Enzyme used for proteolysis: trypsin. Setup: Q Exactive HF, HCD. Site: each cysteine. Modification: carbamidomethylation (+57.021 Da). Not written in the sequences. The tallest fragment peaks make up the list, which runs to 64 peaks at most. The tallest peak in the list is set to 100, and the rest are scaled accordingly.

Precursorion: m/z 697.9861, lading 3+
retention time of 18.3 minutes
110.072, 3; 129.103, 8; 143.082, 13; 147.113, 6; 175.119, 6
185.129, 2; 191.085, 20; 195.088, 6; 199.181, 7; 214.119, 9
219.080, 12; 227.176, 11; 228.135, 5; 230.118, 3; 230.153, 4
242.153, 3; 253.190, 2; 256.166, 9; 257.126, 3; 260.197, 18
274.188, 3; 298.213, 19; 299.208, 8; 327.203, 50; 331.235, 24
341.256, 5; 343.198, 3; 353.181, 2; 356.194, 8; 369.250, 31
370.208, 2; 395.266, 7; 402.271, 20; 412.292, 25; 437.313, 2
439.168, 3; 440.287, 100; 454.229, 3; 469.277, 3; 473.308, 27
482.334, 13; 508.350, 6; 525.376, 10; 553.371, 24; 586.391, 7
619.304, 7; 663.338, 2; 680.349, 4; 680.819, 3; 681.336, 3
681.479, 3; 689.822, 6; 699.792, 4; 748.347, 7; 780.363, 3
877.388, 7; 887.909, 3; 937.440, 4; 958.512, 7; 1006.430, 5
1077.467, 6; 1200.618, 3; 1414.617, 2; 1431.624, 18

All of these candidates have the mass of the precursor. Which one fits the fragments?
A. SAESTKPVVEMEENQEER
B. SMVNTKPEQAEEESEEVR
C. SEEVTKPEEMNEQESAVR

Option B.

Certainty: confident
Ions assigned: 175.119 is y1 | 191.085 is a2 | 219.080 is b2 | 274.188 is y2 | 619.304 is y5 | 748.347 is y6 | 780.363 is y13++ | 877.388 is y7 | 887.909 is y15++ | 937.440 is y16++ | 1006.430 is y8 | 1077.467 is y9 | 1431.624 is y12